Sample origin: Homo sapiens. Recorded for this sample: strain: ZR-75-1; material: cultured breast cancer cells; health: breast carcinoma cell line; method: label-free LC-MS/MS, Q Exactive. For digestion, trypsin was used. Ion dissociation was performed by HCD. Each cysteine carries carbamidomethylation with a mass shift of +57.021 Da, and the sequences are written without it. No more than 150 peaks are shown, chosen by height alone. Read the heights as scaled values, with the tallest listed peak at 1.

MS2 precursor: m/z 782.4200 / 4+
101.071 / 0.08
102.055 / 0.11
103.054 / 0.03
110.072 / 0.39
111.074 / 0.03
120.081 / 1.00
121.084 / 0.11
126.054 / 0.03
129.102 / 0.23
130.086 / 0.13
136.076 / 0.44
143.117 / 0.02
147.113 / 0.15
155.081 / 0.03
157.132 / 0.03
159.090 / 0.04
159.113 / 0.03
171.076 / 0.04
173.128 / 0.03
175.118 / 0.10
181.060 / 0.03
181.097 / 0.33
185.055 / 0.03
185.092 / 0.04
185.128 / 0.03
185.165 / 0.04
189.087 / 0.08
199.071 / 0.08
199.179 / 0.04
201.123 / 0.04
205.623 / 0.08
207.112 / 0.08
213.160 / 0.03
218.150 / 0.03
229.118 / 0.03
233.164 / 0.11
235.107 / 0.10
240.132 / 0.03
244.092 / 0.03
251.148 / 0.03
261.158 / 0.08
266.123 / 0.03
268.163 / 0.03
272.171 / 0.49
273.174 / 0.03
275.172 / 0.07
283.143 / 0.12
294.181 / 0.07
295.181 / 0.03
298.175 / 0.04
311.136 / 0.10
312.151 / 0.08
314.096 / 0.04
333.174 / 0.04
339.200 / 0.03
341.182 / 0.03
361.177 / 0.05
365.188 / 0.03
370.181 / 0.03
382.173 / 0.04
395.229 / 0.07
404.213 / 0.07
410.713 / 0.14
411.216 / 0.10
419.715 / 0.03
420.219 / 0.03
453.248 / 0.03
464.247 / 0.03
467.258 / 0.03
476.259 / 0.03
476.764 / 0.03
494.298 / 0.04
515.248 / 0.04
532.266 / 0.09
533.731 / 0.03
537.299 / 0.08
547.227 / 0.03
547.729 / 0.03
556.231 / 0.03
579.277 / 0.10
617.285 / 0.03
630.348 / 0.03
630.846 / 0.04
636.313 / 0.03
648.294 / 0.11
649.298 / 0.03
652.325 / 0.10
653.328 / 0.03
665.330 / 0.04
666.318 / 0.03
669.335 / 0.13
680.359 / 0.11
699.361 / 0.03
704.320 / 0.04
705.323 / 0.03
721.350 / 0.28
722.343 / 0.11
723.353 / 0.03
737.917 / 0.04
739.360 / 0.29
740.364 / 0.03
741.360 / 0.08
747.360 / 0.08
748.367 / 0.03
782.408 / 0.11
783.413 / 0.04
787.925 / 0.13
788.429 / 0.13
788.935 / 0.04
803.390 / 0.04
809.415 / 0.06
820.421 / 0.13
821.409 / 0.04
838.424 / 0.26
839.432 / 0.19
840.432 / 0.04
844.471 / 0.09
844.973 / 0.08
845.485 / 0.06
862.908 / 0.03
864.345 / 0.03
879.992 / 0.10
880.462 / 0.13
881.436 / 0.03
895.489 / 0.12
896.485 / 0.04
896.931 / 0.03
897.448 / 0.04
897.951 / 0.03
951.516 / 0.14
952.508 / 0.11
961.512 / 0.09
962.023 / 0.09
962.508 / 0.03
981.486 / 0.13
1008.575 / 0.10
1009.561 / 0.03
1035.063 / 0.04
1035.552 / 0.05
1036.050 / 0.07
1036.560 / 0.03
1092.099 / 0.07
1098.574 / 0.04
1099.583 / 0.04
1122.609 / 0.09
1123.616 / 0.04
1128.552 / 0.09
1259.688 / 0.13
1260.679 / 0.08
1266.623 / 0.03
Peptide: [Carbamyl]-M[Oxidation]LGSPVDSVLFYAITTLHNLLLHQEGAK
Conf.: fairly confident
Elemental formula: C141H224N36O42S; Share of listed intensity explained: 40%; Backbone bonds with an ion: 15 of 27; Source protein: Catenin beta-1 (CTNNB1, P35222); Protein positions: 243-270; Species: Homo sapiens; Neutral mass: 3125.651 Da; Order taken from the database: M1-L10, T15-L17
Peak annotations: y1 147.113, y2 218.150, y3 275.172, y4 404.213, y5 532.266, y6 669.335, y8 895.489, y9 1008.575, y10 1122.609, y11 1259.688, y11^2+ 630.348, y14^2+ 787.925, y15^2+ 844.471, y16^2+ 879.992, y17^2+ 961.512, y18^2+ 1035.063, y1-H2O 129.102, y1-NH3 130.086, y2-NH3 201.123, y5-NH3 515.248, y17-H2O^2+ 952.508, b2-CH4SO 240.132, b9-CH4SO 881.436, parent^4+ 782.408, int(GSPV) 341.182, int(FYA) 382.173, int(TTLH) 453.248, immonium Q 101.071, immonium E 102.055, immonium H 110.072, immonium F 120.081, immonium Y 136.076, immonium H isotope 111.074, immonium F isotope 121.084, y11^2+ isotope 630.846, y14^2+ isotope 788.429, y14^2+ 2nd isotope 788.935, y15^2+ isotope 844.973, y8 isotope 896.485, y10 isotope 1123.616